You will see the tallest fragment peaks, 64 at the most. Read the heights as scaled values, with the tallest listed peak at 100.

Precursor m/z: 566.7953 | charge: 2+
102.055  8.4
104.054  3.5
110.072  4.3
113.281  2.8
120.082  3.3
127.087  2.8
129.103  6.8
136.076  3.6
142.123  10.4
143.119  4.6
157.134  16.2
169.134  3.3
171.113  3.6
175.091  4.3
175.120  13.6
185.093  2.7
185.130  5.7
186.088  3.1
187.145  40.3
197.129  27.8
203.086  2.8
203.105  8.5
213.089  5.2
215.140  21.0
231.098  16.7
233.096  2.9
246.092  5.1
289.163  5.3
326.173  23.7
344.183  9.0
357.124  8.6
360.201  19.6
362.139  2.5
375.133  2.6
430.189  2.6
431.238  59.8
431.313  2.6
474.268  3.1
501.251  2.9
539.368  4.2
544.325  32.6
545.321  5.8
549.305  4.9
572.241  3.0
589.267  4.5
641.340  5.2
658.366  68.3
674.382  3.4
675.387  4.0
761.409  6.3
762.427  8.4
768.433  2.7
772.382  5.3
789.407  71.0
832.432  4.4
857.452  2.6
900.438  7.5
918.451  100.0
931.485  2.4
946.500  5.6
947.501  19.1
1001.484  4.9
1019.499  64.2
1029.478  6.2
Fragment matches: y1 (175.120), y2 (289.163), y3 (360.201), y4 (431.238), y5 (544.325), y6 (658.366), y7 (789.407), y8 (918.451), y9 (1019.499), b2 (215.140), b3 (344.183), b5 (589.267), y6-NH3 (641.340), y7-NH3 (772.382), y8-H2O (900.438), y9-H2O (1001.484), y9-H2O^2 (501.251), b2-H2O (197.129), b3-H2O (326.173), b5-NH3 (572.241), a2 (187.145), internal-LA-CO (157.134), internal-LA (185.130), internal-AN (186.088), internal-TE-CO (203.105), internal-TE-H2O (213.089), internal-TE (231.098), internal-MN (246.092), internal-EMN-H2O (357.124), internal-TEM (362.139), internal-EMN (375.133), immonium E (102.055), immonium M (104.054)
Proposed peptide: ITEMNLAANR (99%)
Mass error: +4.8 ppm; Share of listed intensity explained: 82%; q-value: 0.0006; Source protein: CO-methylating acetyl-CoA synthase corrinoid iron-sulfur protein small subunit /acetyl-CoA decarbonylase/synthase delta subunit (SAMN02745219_00977, A0A1M6DMW6); Protein positions: 194-203; Neutral mass: 1131.576 Da; Order not shown by the fragments: none

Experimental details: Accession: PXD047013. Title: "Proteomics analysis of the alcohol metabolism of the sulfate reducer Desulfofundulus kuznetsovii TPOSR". Sample origin: Desulfofundulus sp. TPOSR. Conditions of this sample: strain: TPOSR (DSM 110707); genome: GCF_011393055.1; material: cells; treatment: lactate (20 mM) as electron donor; time: mid-exponential phase. Digestion was done with trypsin. Mass spectrometer Orbitrap Exploris 480, fragmentation HCD.